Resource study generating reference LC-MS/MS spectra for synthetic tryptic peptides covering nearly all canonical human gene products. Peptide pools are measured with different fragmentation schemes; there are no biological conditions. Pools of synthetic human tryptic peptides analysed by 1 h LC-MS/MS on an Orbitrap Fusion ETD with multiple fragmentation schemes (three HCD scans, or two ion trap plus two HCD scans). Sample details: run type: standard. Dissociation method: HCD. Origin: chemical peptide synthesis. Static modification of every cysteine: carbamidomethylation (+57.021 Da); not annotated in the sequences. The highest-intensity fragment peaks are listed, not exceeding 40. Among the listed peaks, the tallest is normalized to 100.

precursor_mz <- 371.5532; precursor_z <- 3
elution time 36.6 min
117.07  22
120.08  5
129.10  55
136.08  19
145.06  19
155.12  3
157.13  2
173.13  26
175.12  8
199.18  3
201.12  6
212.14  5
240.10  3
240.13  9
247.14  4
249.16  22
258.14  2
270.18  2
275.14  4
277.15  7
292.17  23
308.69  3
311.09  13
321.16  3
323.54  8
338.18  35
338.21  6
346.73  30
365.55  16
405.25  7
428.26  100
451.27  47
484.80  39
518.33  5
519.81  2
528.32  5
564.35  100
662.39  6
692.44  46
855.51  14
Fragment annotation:
117.07 → a2
136.08 → imm. Y
145.06 → b2
173.13 → internal SI-CO
175.12 → y1
201.12 → internal SI
240.13 → b3-H2O
249.16 → internal IY-CO
258.14 → b3
277.15 → internal IY
292.17 → internal YK
321.16 → y2-NH3
323.54 → y7(3+)
338.18 → y2
338.21 → y5-NH3(2+)
346.73 → y5(2+)
365.55 → p-H2O(3+)
405.25 → internal IYK
428.26 → y6(2+)
451.27 → y3
484.80 → y7(2+)
518.33 → internal IYKL
528.32 → y8(2+)
564.35 → y4
662.39 → b6
692.44 → y5
855.51 → y6
Proposed sequence: GSIYKLLYR
Probability: 0.99
PTMs: none | Formula: C53H85N13O13 | Theoretical neutral mass: 1111.6390 Da | Bond coverage: 8 of 8 | Stretches of unproven order: none